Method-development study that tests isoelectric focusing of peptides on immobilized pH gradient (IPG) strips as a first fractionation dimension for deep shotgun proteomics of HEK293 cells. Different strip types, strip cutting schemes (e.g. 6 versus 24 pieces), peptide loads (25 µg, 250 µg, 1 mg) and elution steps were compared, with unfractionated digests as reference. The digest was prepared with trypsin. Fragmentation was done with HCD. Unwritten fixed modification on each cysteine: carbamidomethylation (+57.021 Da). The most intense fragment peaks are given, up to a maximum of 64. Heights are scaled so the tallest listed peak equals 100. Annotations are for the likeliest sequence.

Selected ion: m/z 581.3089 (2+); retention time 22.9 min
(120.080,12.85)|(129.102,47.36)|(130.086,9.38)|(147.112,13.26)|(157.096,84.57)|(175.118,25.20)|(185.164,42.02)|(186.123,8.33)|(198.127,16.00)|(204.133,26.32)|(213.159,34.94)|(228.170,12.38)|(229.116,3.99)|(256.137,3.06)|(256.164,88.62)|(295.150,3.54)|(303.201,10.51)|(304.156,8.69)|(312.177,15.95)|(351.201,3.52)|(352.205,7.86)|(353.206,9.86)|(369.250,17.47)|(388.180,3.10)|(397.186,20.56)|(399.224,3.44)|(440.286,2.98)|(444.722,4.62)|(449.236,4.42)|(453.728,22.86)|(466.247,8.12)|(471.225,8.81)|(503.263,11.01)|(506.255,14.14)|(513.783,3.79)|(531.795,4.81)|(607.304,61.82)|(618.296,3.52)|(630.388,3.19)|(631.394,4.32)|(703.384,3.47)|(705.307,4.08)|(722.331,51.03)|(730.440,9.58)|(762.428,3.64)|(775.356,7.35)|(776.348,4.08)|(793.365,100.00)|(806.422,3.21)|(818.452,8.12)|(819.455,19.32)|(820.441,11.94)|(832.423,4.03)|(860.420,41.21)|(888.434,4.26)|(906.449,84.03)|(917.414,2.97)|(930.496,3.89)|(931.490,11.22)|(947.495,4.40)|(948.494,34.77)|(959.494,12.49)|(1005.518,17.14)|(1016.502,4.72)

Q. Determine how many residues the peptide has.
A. 10 residues in total.

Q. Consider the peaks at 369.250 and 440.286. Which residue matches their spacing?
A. A residue mass of 71.037, that of alanine (A), matches the observed gap of 71.036.

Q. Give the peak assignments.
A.
y1+	175.12
y2+	312.18
y3+	449.24
y4+	506.26
y5+	607.30
y5++	304.16
y6+	722.33
y7+	793.37
y7++	397.19
y8+	906.45
y8++	453.73
y9+	1005.52
y9++	503.26
b1+	157.10
b2+	256.16
b3+	369.25
b4+	440.29
y2-NH3+	295.15
y6-NH3+	705.31
y7-H2O+	775.36
y7-H2O++	388.18
y8-H2O+	888.43
y8-H2O++	444.72
b8-H2O+	832.42
a1+	129.10
a2+	228.17
VI-CO internal	185.16
VI internal	213.16
VIAD internal	399.22

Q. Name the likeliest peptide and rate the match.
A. [+43.0058]-LVIADTGHHR (0.99)

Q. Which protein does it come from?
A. NHL repeat-containing protein 2 (NHLRC2, Q8NBF2), residues 238 to 247.

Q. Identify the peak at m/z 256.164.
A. That's b2+ at m/z 256.164, in other words the first 2 residues (LV), charge 1+.